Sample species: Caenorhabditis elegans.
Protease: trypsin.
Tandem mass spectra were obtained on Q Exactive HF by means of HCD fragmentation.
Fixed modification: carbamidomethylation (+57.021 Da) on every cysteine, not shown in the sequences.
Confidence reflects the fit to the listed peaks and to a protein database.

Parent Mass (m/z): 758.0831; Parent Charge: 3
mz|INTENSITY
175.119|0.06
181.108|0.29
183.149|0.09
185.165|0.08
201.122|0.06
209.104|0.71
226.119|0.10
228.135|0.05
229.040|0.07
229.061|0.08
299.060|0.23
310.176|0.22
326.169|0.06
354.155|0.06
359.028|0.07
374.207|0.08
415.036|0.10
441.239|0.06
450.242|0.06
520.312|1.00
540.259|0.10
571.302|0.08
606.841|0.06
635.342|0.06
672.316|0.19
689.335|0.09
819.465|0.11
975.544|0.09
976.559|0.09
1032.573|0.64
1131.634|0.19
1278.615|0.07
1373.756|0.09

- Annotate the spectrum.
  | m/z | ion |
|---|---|
| 310.176 | y2 +YK |
| 520.312 | y4 +PL |
| 635.342 | y5 +D |
| 819.465 | y7 +AL |
| 975.544 | y9 +GV |
| 1032.573 | y10 +G |
| 1131.634 | y11 +V |
| 1373.756 | y13 +EL |
| 209.104 | b2 +HA |
| 672.316 | b6 |
| 450.242 | b8²⁺ +KV |
| 571.302 | b10²⁺ +EL |
| 354.155 | b3-H2O |
| 540.259 | b5-H2O |
| 441.239 | b8-H2O²⁺ |
| 181.108 | a2 |
| 228.135 | int GVA |
| 326.169 | int LDP |
| 374.207 | int PLY |

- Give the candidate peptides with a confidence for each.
  HAYSVNKVELVGGVALDPLYK
Estimated confidence: very high

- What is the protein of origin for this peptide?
  Single-stranded DNA-binding protein, mitochondrial (mtss-1, P34496), residues 50 to 70.

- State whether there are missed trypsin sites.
  Cleavage was missed after K7, for a total of 1.

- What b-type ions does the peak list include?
  b2, b6, b8 and b10.